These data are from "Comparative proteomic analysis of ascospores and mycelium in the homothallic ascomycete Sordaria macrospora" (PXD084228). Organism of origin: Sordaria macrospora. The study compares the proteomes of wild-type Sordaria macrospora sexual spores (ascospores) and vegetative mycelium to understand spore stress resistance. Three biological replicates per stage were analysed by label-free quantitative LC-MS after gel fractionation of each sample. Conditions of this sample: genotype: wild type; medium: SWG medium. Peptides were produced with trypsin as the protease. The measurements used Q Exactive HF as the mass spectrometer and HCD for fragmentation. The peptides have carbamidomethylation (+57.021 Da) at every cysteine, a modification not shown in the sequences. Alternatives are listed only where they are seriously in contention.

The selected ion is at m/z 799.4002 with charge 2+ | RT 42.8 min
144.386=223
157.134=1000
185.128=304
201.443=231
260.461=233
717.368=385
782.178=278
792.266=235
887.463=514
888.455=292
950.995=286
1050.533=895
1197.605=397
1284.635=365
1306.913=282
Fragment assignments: {"717.368": "y7", "887.463": "y9 +GL", "1050.533": "y10 +Y", "1197.605": "y11 +F", "1284.635": "y12 +S", "185.128": "b2 +AL", "157.134": "a2"}
Candidates, best first: {"ALESFYGLGQQASAR": "90%"}
Modifications: none | Elemental formula: C70H108N20O23 | Calculated mass: 1596.7896 Da | Intensity explained: 65% | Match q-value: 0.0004 | Protein: Small ribosomal subunit protein uS13m (SMACR_06588, A0A8S8ZVZ1) | Position in protein: 70-84 | Measured neutral mass: 1596.786 Da